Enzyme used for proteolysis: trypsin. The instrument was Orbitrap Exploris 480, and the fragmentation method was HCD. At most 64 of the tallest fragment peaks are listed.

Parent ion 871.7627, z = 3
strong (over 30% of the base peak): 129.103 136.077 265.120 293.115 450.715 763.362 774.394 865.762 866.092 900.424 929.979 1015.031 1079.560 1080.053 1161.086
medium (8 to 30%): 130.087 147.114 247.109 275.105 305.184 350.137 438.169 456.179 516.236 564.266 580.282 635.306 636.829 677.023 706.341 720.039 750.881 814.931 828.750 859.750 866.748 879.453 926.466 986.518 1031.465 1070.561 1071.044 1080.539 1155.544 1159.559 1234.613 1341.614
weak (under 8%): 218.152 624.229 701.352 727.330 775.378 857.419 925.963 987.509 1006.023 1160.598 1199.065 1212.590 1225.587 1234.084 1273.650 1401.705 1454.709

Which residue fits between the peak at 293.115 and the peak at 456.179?
The gap equals 163.064 and corresponds to tyrosine (Y), which has a residue mass of 163.063.

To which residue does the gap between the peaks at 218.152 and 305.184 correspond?
The peaks are 87.032 apart, matching serine (S) with residue mass 87.032.

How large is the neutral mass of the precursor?
The neutral mass is 2612.266 Da, from (m/z − 1.00728) × 3.

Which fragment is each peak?
y1 at 147.114, y2 at 218.152, y3 at 305.184, y6 at 564.266, y7 at 635.306, y8 at 706.341, y9 at 763.362, y10 at 900.424, y10++ at 450.715, y11 at 1031.465, y11++ at 516.236, y12 at 1159.559, y12++ at 580.282, y13++ at 636.829, y14 at 1401.705, y14++ at 701.352, y15++ at 750.881, y16++ at 814.931, y17++ at 879.453, y18++ at 929.979, y19++ at 986.518, y20++ at 1015.031, y21++ at 1079.560, y21+++ at 720.039, y22++ at 1161.086, y22+++ at 774.394, y23+++ at 828.750, b2 at 293.115, b3 at 456.179, b10 at 1212.590, b12 at 1454.709, b15++ at 925.963, b23++ at 1234.084, y1-H2O at 129.103, y1-NH3 at 130.087, y20-H2O++ at 1006.023, y21-NH3++ at 1071.044, b2-H2O at 275.105, b3-H2O at 438.169, b5-H2O at 624.229, a2 at 265.120, precursor-H2O+++ at 865.762, precursor-NH3+++ at 866.092, internal YEG at 350.137, immonium Y at 136.077, b15++ isotope at 926.466, y21++ isotope at 1080.053

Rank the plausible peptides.
EYYEGLTEKVEIKMHGAASGDSAK (very strong, 99%)